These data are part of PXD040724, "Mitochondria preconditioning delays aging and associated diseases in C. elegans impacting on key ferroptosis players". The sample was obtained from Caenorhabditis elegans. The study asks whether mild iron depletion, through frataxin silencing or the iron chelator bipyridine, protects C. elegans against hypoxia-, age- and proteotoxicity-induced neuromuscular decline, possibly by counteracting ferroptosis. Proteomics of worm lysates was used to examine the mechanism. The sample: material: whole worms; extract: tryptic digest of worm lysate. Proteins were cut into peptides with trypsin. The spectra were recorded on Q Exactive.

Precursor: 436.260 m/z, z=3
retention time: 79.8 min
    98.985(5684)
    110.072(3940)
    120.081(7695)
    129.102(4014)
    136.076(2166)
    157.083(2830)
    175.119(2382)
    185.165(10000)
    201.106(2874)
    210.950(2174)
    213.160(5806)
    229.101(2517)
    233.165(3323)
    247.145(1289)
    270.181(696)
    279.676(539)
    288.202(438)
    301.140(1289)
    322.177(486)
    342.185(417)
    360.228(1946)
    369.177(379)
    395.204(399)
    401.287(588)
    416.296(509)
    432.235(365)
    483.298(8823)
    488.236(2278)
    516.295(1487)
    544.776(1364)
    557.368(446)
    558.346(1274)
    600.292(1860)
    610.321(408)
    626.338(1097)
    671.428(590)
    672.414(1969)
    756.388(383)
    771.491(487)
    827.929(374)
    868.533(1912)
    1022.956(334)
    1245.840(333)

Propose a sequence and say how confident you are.
1. PMLPPVANALKR 98%

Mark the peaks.
175.119 -> y1 +R; 416.296 -> y3 +LK; 672.414 -> y6 +ANA; 771.491 -> y7 +V; 868.533 -> y8 +P; 483.298 -> y9++ +P; 360.228 -> y10+++ +L; 229.101 -> b2 +PM; 342.185 -> b3 +L; 201.106 -> a2